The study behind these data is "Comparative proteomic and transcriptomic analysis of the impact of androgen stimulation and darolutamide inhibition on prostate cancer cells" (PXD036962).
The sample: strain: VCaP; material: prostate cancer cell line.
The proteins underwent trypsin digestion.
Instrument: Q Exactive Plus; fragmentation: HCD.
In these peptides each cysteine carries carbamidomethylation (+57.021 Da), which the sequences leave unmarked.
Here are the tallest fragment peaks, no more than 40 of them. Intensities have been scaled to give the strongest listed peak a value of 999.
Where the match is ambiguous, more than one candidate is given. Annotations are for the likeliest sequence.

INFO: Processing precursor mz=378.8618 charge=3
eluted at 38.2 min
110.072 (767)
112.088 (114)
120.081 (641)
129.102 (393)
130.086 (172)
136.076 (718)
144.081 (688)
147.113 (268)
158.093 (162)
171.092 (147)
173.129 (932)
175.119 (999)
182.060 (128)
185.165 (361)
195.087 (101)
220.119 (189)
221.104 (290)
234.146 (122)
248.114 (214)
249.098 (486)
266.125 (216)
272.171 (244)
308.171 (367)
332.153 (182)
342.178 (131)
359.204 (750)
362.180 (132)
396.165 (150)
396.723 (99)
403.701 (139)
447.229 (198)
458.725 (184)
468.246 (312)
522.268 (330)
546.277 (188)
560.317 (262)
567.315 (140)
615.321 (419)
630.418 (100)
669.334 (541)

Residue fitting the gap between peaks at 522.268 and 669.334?
They sit 147.066 apart, and that matches phenylalanine (F) (residue mass 147.068).

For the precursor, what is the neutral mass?
A neutral mass of 1133.564 Da follows from (m/z − 1.00728) × 3.

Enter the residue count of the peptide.
Number of residues: 9.

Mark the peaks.
110.072 immonium H, 112.088 immonium R-NH3, 120.081 immonium F, 136.076 immonium Y, 158.093 y1-NH3, 173.129 a2, 175.119 y1, 266.125 internal QH, 342.178 y3-NH3, 359.204 y3, 403.701 y6 2+, 458.725 y7-H2O 2+, 522.268 y4, 669.334 y5

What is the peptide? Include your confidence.
SLQHFYPSR, high, 99%

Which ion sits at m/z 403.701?
m/z 403.701 represents y6 2+, namely the last 6 residues (HFYPSR), charge 2+.

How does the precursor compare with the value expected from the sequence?
By calculation the m/z is 378.8612, which means an error of +1.6 ppm.

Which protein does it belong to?
Isoform 9 of Eukaryotic translation initiation factor 4 gamma 1 (EIF4G1, Q04637-9), residues 54 to 62.